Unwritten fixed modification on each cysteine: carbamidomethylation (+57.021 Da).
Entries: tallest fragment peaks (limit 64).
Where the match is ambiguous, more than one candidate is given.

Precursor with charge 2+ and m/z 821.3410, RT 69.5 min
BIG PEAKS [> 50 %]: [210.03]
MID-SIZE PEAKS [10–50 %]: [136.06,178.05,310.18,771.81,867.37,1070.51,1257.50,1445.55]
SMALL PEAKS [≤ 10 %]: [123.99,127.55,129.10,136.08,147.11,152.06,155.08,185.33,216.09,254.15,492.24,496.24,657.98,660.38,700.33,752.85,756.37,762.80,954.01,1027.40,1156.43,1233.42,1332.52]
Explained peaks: y13²⁺ (771.81) | y7 (867.37) | y12 (1445.55) | y10 (1257.50) | y2 (310.18) | y8 (1027.40) | immonium Y (136.08) | y9 (1156.43) | b3 (254.15) | y4 (496.24) | y1 (147.11) | b12 (1332.52) | y1-H2O (129.10) | y13-H2O²⁺ (762.80)
Best match: VPGMTECPNCGEYK, 0.99
Mods: only the fixed ones
Explained intensity: 38%
Bonds covered: 10 of 13
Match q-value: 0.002
From protein: Large ribosomal subunit protein bL32 (rpmF, P66209)
Location: 24-37
Order taken from the database: P8-C10, G11-E12

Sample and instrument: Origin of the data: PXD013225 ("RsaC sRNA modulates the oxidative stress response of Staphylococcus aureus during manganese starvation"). Organism(s): Staphylococcus aureus. Experimental condition: material: cytoplasmic proteins; method: label-free nanoLC-MS/MS. Protease used: trypsin.